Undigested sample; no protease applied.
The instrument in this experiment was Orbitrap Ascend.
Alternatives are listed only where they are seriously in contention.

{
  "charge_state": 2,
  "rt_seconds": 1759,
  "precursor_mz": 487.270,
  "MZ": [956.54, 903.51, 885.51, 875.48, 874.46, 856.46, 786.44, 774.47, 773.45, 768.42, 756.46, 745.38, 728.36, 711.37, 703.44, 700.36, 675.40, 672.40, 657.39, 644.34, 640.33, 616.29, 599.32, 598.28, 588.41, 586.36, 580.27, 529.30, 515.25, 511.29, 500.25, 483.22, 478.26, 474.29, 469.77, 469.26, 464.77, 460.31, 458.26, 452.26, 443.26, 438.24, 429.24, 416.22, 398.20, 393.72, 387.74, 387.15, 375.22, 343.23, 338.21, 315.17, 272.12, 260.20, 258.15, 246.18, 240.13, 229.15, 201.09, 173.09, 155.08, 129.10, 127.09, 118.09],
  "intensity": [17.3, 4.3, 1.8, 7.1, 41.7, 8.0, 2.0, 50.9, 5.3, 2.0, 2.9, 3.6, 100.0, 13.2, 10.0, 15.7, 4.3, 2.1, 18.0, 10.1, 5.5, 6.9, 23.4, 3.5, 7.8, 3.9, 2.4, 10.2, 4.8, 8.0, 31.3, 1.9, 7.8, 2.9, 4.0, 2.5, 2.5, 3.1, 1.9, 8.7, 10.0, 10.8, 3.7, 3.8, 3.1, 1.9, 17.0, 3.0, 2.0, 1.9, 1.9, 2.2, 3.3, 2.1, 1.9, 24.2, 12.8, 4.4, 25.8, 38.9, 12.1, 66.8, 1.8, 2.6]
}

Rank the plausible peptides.
REVDVEKV (0.99)

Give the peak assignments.
118.09: y1; 229.15: y2-NH3; 246.18: y2; 375.22: y3; 474.29: y4; 478.26: parent-H2O^2; 483.22: b4-NH3; 500.25: b4; 599.32: b5; 700.36: a6; 728.36: b6; 856.46: b7

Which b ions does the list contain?
b4, b5, b6 and b7.

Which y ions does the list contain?
y1, y2, y3 and y4.

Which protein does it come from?
Guanine nucleotide-binding protein subunit alpha-11 (GNA11, P29992), residues 114 to 121; it is shared, with other genes numbering 1.